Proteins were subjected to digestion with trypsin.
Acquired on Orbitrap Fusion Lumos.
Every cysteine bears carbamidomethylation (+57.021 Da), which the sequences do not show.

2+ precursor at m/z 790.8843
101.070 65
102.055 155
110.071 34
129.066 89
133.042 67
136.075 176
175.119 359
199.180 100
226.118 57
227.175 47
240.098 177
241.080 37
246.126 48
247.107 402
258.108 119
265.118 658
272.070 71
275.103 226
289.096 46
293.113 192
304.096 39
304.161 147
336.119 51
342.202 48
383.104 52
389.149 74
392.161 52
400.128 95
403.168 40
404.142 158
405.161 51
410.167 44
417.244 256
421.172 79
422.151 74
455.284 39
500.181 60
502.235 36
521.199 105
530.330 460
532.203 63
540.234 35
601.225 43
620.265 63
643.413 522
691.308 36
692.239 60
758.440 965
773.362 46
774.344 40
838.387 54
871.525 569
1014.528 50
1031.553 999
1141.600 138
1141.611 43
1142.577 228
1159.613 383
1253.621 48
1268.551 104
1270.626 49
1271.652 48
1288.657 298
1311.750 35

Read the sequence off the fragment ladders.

Converting the precursor at m/z 790.8843 (2+) to neutral mass gives 1579.754 Da.

Starting from water plus a proton (19.018), the y series reads from the C-terminus:
y1 175.119: +156.101 = R
y2 304.161: +129.042 = E
y3 417.244: +113.083 = L/I
y4 530.330: +113.086 = L/I
y5 643.413: +113.083 = L/I
y6 758.440: +115.027 = D
y7 871.525: +113.085 = L/I
y8 1031.553: +160.028 = C(+57.02)
y9 1159.613: +128.060 = Q
y10 1288.657: +129.044 = E
Interval from the last y ion to the full peptide (MH+): 292.10 = a gap that may be E + Y (this step gives no order)

b ions, from the N-terminus, starting at a proton (1.007):
b2 293.113: +292.106 = a gap that may be E + Y (this step gives no order)
b3 422.151: +129.038 = E

So far the sequence reads {292.106}EQCLDLLLER, with masses in place of the unread parts. Read L as L or I.

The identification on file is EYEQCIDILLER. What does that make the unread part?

292.106 = EY (calculated 292.106)
The peptide's calculated mass is 1579.755 Da.

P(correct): 0.99
Peaks accounted for: 175.119 [y1 +R]; 304.161 [y2 +E]; 417.244 [y3 +L]; 530.330 [y4 +L]; 643.413 [y5 +I]; 758.440 [y6 +D]; 871.525 [y7 +I]; 1031.553 [y8 +C]; 1159.613 [y9 +Q]; 1288.657 [y10 +E]; 293.113 [b2 +EY]; 422.151 [b3 +E]; 1014.528 [y8-NH3]; 1141.600 [y9-H2O]; 1142.577 [y9-NH3]; 275.103 [b2-H2O]; 404.142 [b3-H2O]; 532.203 [b4-H2O]; 692.239 [b5-H2O]; 102.055 [a1]; 265.118 [a2]; 199.180 [internal IL-CO]; 227.175 [internal IL]; 240.098 [internal EQ-H2O]; 258.108 [internal EQ]; 289.096 [internal QC]; 342.202 [internal IDI]; 389.149 [internal CID]; 421.172 [internal YEQ]; 455.284 [internal IDIL]; 502.235 [internal CIDI]; 101.070 [immonium Q]; 133.042 [immonium C(cam)]; 136.075 [immonium Y]